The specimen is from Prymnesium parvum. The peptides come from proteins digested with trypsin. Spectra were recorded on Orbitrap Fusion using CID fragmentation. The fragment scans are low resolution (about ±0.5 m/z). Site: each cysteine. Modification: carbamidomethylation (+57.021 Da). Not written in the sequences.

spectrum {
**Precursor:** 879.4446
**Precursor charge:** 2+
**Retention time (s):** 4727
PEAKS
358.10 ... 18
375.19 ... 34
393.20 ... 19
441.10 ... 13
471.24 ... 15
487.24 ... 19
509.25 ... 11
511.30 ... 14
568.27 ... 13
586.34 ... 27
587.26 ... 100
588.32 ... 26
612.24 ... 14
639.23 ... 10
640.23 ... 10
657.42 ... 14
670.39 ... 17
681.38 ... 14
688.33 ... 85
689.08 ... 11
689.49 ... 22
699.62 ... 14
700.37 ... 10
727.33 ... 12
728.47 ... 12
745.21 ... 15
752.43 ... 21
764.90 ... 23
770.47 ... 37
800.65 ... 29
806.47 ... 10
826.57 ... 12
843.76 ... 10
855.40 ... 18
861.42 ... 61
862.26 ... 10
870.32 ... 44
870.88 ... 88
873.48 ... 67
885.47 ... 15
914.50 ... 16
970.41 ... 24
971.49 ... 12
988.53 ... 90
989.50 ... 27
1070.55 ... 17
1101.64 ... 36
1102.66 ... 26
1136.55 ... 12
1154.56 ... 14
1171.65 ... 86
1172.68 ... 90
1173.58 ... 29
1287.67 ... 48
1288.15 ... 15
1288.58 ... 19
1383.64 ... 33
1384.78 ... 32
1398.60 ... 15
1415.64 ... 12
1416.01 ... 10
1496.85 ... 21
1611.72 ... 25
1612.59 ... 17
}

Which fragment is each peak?
375.19 y3 +LDK
587.26 y5 +PD
688.33 y6 +T
873.48 y8 +GK
988.53 y9 +D
1101.64 y10 +I
1172.68 y11 +A
1287.67 y12 +D
1415.64 y13 +Q
764.90 y14++ +L
800.65 y15++ +A
471.24 b5
586.34 b6 +D
657.42 b7 +A
770.47 b8 +I
885.47 b9 +D
1070.55 b11 +GK
1171.65 b12 +T
1383.64 b14 +PD
1496.85 b15 +L
1611.72 b16 +D
806.47 b16++
670.39 y6-H2O
568.27 b6-H2O
640.23 b7-NH3
752.43 b8-H2O
1154.56 b12-NH3
914.50 a10
870.88 precursor-H2O++
588.32 y5 isotope
989.50 y9 isotope
1102.66 y10 isotope
1173.58 y11 isotope
1384.78 b14 isotope
1612.59 b16 isotope

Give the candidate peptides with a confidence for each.
- ASALQDAIDGKTPDLDK (99%)

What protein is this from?
Transketolase (AB1Y20_001619, A0AB34K965), residues 367 to 383.

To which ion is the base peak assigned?
Ion: y5. m/z: 587.26. Corresponds to the last 5 residues (PDLDK), charge 1+.

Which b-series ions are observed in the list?
b5, b6, b7, b8, b9, b11, b12, b14, b15 and b16.

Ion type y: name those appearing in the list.
y3, y5, y6, y8, y9, y10, y11, y12, y13, y14 and y15.